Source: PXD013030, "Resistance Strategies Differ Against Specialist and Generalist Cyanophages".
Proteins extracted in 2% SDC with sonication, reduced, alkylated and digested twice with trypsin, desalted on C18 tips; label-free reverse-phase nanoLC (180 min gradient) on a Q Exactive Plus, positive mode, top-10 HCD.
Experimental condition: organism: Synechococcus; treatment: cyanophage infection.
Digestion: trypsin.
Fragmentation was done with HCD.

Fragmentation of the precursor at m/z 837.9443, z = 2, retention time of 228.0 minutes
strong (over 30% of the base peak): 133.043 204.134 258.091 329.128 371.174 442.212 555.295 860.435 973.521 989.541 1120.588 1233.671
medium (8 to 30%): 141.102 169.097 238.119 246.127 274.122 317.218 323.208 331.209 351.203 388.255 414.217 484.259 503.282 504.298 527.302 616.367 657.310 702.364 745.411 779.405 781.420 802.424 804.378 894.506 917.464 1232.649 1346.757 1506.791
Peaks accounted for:
1120.588,y10
329.128,b3
1233.671,y11
442.212,b4
973.521,y9
371.174,int(PC[+57.0215]I)
860.435,y8
133.043,imm(C(cam))
555.295,b5
204.134,y2
258.091,int(PC[+57.0215])
414.217,a4
141.102,a2
527.302,a5
1346.757,y12
484.259,int(PC[+57.0215]II)
802.424,y14^2
246.127,int(C[+57.0215]I-CO)
169.097,b2
388.255,y4
274.122,int(C[+57.0215]I)
702.364,b6
1506.791,y13
745.411,y7
317.218,y3
503.282,y5
616.367,y6
Candidates: {"APC[+57.0215]IIFIDELDAIGK": "99%"}
Mods: carbamidomethylation on C3; Elemental formula: C76H123N17O23S; Precursor error: +2.5 ppm; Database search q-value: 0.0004; Order taken from the database: G14-K15